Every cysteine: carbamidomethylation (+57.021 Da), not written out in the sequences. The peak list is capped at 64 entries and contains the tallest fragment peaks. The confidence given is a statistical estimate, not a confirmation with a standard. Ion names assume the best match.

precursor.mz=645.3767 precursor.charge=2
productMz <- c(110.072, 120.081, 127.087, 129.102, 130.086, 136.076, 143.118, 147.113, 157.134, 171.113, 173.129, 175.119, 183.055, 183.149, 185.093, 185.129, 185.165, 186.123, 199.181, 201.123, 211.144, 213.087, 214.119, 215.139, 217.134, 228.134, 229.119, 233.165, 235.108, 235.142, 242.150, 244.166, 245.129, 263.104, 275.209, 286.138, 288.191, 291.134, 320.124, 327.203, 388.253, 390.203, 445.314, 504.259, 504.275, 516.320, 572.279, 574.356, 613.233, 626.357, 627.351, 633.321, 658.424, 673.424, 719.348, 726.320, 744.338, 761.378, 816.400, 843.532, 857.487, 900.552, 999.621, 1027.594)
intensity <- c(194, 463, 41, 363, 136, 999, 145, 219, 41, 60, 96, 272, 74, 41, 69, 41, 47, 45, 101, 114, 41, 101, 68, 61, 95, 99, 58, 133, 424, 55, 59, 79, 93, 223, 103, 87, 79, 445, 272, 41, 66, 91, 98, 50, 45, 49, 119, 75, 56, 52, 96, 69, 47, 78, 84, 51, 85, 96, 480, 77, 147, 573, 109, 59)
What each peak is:
147.113 → y1 +K
275.209 → y2 +K
445.314 → y4 +GI
574.356 → y5 +E
673.424 → y6 +V
843.532 → y8 +GL
900.552 → y9 +G
999.621 → y10 +V
291.134 → b2 +[Formyl]-VY
390.203 → b3 +V
129.102 → y1-H2O
130.086 → y1-NH3
214.119 → int VGG
228.134 → int GGL
286.138 → int VEG
327.203 → int VGGL
136.076 → imm(Y)
Sequence: [Formyl]-VYVGGLVEGIKK - 0.80 or another sequence or form - 0.20

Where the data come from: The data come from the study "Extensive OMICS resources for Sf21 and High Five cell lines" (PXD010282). The study's record names Spodoptera frugiperda and Trichoplusia ni. Conditions of this sample: strain: Sf21; material: cells; extract: tryptic peptides, high pH reversed-phase prefractionated; method: MaxQuant Andromeda peak list, HCD FTMS. Protein digestion was performed with trypsin. Fragments with a clear isotope pattern were recalculated as singly charged ions.